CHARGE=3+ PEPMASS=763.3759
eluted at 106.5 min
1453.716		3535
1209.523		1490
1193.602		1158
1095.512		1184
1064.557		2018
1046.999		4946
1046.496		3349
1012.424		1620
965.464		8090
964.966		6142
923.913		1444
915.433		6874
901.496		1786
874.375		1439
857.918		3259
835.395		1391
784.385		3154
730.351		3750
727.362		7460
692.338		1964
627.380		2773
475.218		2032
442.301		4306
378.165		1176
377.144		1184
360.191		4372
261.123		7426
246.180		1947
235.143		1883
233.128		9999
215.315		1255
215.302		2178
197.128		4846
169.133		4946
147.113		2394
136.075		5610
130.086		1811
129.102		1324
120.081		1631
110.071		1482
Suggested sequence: VPYVDFNPYEYHHGQPVVK (very high)
Mods: none; Calculated mass: 2287.1062 Da; Precursor mass error: -0.1 ppm; Intensity explained: 91%; Bonds covered: 14 of 18; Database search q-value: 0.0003; Order not fixed by the main ion series: P8-Y9, G14-Q15, P16-V17
What each peak is:
110.071 → immonium H
120.081 → immonium F
129.102 → y1-18
130.086 → y1-17
136.075 → immonium Y
147.113 → y1
169.133 → a2
197.128 → b2
233.128 → int PY-28
246.180 → y2
261.123 → int PY
360.191 → b3
377.144 → int DFN
378.165 → int YVD
442.301 → y4
475.218 → int PYVD
627.380 → y6
727.362 → y12^2+
730.351 → y18^3+
784.385 → y13^2+
835.395 → b7
857.918 → y14^2+
901.496 → y8
915.433 → y15^2+
923.913 → b15^2+
964.966 → y16^2+
965.464 → y16^2+ isotope
1046.496 → y17^2+
1046.999 → y17^2+ isotope
1064.557 → y9
1095.512 → b9
1193.602 → y10
1453.716 → y12

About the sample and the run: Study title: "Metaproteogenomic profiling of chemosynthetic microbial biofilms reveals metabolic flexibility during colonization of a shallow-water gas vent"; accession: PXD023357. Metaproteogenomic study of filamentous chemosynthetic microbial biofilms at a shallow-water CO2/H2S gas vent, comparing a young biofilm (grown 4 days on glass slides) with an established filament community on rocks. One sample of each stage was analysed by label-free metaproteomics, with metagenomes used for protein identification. Proteins were digested with trypsin.